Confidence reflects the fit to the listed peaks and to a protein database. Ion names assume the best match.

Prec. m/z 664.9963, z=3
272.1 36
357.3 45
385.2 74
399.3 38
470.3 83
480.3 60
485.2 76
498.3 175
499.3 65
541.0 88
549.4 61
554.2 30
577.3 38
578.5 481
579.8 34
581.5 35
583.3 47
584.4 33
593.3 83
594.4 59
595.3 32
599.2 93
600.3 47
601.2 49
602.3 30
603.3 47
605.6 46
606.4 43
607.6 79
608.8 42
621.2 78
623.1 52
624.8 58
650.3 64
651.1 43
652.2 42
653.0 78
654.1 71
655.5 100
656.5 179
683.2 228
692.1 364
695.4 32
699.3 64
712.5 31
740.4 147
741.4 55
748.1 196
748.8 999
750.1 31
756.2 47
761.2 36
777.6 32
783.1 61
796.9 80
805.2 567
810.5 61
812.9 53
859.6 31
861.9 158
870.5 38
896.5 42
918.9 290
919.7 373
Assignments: 599.2 y10++, 692.1 y12++ +EG, 748.8 y13++ +L, 805.2 y14++ +L, 861.9 y15++ +L, 918.9 y16++ +D, 272.1 b3+ +GVD, 385.2 b4+ +L, 498.3 b5+ +L, 740.4 b7+ +LE, 896.5 b9+ +GV, 578.5 y11-H3PO4++, 480.3 b5-H2O+, 593.3 b6-H2O+, 470.3 a5+, 499.3 b5+ 13C, 741.4 b7+ 13C
Leading candidate: GVDLLLEGVQGESS[Phospho]PTRR
Reliability: 0.65
Other contenders: GVDLLLEGVQGES[Phospho]SPTRR 0.15; GVDLLLEGVQGESSPT[Phospho]RR 0.15
Protein: Ribosomal protein S6 kinase delta-1 (Rps6kc1, Q8BLK9) | Location: 268-285 | Observed mass: 1991.967 Da

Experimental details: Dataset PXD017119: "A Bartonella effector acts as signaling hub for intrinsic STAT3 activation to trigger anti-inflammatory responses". Material from Mus musculus was analysed. Conditions of this sample: strain: JAWS II; extract: TiO2 phosphopeptide enrichment. Mass spectrometer used: LTQ Orbitrap Elite. Fragments were measured at unit resolution, so match them within 0.5 m/z.